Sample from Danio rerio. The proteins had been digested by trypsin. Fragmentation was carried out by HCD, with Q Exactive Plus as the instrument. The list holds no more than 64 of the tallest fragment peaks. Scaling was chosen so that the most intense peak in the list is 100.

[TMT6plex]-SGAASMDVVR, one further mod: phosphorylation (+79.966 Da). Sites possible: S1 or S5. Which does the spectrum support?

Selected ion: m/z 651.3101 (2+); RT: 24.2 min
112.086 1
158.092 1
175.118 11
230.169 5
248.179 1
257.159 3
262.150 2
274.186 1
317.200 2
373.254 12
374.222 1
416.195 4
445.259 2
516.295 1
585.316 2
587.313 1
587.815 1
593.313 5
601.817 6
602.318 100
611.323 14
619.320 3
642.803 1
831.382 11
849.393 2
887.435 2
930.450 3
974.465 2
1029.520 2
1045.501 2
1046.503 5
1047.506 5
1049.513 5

Ion evidence (b1 at 317.200, b3 at 445.259 and b4 at 516.295) fits S5, not S1. The site turns out to be S5: [TMT6plex]-SGAAS[Phospho]MDVVR.

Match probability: 99%
Assigned peaks: 112.086 imm. R-NH3, 158.092 y1-NH3, 175.118 y1, 230.169 whole tag, 257.159 y2-NH3, 274.186 y2, 317.200 b1, 373.254 y3, 374.222 b2, 445.259 b3, 516.295 b4, 585.316 b5-H3PO4, 602.318 precursor-H3PO4²⁺, 619.320 y5, 831.382 b7-H3PO4, 887.435 y9-H3PO4, 930.450 b8-H3PO4, 1029.520 b9-H3PO4